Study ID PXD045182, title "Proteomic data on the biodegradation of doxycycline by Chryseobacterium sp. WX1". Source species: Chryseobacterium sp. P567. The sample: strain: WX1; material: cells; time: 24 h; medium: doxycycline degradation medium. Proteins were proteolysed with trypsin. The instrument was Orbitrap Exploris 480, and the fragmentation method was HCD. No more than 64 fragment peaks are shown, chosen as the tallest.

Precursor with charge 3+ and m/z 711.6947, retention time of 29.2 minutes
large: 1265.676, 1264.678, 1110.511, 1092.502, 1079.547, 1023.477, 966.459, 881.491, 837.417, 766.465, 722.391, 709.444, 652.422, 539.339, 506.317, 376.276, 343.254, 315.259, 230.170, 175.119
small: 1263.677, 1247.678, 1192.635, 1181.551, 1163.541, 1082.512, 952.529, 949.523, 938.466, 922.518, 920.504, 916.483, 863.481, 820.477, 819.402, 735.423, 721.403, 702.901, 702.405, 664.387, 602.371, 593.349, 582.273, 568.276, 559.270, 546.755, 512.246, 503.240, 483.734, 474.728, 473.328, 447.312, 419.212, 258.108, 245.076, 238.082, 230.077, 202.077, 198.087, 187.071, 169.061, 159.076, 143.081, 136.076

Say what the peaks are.
136.076  immonium Y
143.081  int. AA
159.076  int. SA
169.061  int. EG-H2O
187.071  int. EG
230.077  int. N[+0.9840]GG
230.170  whole tag
245.076  int. ED
258.108  int. AAN[+0.9840]
315.259  a1
343.254  b1
376.276  y1
506.317  b2
539.339  y2
593.349  b3
652.422  y3
709.444  y4
722.391  b4
766.465  y5
819.402  b5-H2O
837.417  b5
881.491  y6
938.466  a6
952.529  y7
966.459  b6
1023.477  b7
1082.512  a8
1092.502  b8-H2O
1110.511  b8
1163.541  b9-H2O
1181.551  b9

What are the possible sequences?
[+229.1629]-IYSEDEGSAAN[+0.9840]GGLYK[+229.1629]
ID confidence: 0.99
Other contenders: none close